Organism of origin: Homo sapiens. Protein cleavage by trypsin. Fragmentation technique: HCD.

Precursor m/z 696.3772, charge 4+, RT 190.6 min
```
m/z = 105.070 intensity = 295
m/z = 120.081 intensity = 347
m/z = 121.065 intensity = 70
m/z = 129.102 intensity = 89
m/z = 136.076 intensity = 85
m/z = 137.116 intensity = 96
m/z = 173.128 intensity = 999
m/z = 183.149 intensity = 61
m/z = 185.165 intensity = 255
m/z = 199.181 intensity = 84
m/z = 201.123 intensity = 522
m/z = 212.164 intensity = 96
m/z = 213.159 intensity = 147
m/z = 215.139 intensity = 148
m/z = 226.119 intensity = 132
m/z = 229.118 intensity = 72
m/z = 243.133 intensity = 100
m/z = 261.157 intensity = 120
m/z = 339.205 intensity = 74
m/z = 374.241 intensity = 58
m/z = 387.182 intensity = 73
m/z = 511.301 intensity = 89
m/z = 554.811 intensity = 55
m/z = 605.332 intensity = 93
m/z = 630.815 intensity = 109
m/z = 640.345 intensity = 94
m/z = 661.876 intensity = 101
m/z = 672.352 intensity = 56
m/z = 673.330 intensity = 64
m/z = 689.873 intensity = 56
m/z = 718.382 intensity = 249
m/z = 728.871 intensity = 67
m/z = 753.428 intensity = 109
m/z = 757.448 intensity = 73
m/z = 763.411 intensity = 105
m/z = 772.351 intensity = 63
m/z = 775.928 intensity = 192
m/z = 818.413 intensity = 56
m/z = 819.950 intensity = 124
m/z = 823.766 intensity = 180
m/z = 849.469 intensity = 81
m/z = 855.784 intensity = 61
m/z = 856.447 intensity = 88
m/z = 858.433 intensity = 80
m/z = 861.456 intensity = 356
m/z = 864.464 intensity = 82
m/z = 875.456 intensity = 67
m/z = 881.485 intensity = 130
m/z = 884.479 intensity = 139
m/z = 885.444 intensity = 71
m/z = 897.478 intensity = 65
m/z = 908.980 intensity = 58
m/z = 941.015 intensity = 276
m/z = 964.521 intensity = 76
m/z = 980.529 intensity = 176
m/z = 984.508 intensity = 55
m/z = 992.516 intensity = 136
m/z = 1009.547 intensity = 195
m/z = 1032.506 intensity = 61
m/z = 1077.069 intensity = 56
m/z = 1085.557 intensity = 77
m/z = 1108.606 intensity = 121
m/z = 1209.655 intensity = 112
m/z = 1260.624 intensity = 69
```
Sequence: SLIGVRNEN[+0.9840]TFLDLTVQQIEHLNK [0.55]; or SLIGVRN[+0.9840]ENTFLDLTVQQIEHLNK [0.45]
Protein's organism: Homo sapiens
What each peak is (first sequence):
mz,ion
261.157,y2
374.241,y3
511.301,y4
640.345,y5
753.428,y6
881.485,y7
1009.547,y8
1108.606,y9
554.811,y9^2+
1209.655,y10
605.332,y10^2+
661.876,y11^2+
775.928,y13^2+
849.469,y14^2+
823.766,y21^3+
861.456,y22^3+
201.123,b2
984.508,b9
1085.557,b10
129.102,y1-H2O
864.464,y7-NH3
992.516,y8-NH3
173.128,a2
215.139,internal LT
229.118,internal LD
243.133,internal IE
120.081,imm(F)